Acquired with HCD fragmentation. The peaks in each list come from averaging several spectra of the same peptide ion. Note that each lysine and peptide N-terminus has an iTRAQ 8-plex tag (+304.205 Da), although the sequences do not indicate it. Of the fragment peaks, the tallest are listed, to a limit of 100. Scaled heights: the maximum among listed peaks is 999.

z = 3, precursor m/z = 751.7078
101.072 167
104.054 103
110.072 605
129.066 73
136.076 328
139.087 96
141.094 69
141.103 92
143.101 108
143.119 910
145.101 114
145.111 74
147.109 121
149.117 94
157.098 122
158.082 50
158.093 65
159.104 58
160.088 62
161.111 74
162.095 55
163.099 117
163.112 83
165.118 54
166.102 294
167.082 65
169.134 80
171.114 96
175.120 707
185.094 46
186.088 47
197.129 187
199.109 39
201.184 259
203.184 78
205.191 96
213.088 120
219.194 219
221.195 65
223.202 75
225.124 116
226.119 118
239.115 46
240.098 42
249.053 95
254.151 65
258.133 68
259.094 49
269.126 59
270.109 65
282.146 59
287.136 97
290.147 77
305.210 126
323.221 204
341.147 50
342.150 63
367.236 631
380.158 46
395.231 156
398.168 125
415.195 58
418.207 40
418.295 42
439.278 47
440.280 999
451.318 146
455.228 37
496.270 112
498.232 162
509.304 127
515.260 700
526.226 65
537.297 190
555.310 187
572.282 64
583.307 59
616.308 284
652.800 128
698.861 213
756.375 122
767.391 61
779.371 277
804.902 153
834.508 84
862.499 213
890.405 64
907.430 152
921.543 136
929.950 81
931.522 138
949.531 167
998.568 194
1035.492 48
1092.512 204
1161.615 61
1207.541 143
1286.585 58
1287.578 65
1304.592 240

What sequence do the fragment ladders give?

Precursor m/z 751.7078, charge 3+, neutral mass 2252.102 Da.

Series: y; read from: C-terminus; start: water plus a proton (19.018):
y1 175.120: +156.102 = R
y2 290.147: +115.027 = D
y3 418.207: +128.060 = Q
y4 515.260: +97.053 = P
y5 616.308: +101.048 = T
y6 779.371: +163.063 = Y
y7 907.430: +128.059 = Q
y8 1035.492: +128.062 = Q
y9 1092.512: +57.020 = G
y10 1207.541: +115.029 = perhaps D
y11 1304.592: +97.051 = P
Last y ion to whole peptide (MH+): 948.52 = an unresolved gap

b series, N-terminal residue first, counted from a proton (1.007):
b? 862.499: +861.492 = an unresolved gap
b? 949.531: +87.032 = S
b? 1161.615: +212.084 = perhaps D + P (order unknown)

Partial sequence: <gap 861.492>SP<gap 115.029>GQQYTPQDR.

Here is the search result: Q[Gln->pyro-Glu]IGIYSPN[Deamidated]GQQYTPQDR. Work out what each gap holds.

[iTRAQ8plex]-Q[Gln->pyro-Glu]IGIY accounts for the 861.492 gap (calc. 861.490).
N[Deamidated] accounts for the 115.029 gap (calc. 115.027).
Whole peptide: calculated 2252.102 Da, measured 2252.102.

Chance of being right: 0.99
Ions assigned: [(101.072, "Q immonium"), (136.076, "Y immonium"), (158.093, "y1-NH3"), (175.120, "y1"), (258.133, "y4++"), (270.109, "internal-PN[Deamidated]G"), (290.147, "y2"), (305.210, "tag ion"), (341.147, "internal-PQD"), (398.168, "internal-PN[Deamidated]GQ"), (418.207, "y3"), (498.232, "y4-NH3"), (515.260, "y4"), (526.226, "internal-PN[Deamidated]GQQ"), (616.308, "y5"), (652.800, "y11++"), (779.371, "y6"), (834.508, "a5"), (862.499, "b5"), (890.405, "y7-NH3"), (907.430, "y7"), (921.543, "a6"), (931.522, "b6-H2O"), (949.531, "b6"), (1035.492, "y8"), (1092.512, "y9"), (1161.615, "b8"), (1207.541, "y10"), (1286.585, "y11-H2O"), (1287.578, "y11-H2O isotope"), (1304.592, "y11")]